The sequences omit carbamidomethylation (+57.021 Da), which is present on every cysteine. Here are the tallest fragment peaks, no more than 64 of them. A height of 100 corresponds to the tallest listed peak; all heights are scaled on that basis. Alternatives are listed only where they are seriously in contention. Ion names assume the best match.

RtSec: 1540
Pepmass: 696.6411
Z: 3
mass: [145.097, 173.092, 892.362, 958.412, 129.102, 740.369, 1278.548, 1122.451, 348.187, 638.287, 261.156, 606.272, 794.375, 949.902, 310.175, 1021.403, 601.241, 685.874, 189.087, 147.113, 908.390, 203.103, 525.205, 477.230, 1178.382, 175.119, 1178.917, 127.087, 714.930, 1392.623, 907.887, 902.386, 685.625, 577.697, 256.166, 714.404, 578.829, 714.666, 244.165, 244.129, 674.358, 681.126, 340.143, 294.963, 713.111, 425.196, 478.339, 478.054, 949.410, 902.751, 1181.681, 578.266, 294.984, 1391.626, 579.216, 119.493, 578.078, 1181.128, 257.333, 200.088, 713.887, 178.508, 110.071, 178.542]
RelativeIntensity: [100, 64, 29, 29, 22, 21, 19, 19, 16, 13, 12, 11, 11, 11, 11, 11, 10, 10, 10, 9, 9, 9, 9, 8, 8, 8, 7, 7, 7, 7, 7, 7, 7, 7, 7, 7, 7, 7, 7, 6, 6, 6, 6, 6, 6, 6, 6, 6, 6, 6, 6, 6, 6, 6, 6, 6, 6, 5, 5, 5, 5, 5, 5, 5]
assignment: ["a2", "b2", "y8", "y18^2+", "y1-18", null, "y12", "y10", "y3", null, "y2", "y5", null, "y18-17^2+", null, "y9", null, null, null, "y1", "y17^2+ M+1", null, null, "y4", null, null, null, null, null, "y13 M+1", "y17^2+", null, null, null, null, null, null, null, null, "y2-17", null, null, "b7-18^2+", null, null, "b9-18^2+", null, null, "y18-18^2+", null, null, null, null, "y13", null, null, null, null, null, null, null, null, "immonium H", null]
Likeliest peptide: TATGDNHLGVTEGNDEESNK (very strong, 99%)
Share of listed intensity explained: 58%; Bond coverage: 12 of 19; Species: Phaffia rhodozyma

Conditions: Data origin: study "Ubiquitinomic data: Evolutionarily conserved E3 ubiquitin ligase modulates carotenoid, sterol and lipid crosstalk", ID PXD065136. The biological material was derived from Phaffia rhodozyma. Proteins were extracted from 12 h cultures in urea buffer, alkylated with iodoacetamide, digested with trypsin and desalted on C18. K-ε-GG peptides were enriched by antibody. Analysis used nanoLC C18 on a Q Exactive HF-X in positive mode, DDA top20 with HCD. Conditions of this sample: strain: CBS 6938; genotype: wild type; material: cells; time: 12 h culture; extract: K-ε-GG ubiquitin remnant peptide enrichment. Protease: trypsin. These are HCD spectra acquired on Q Exactive HF-X.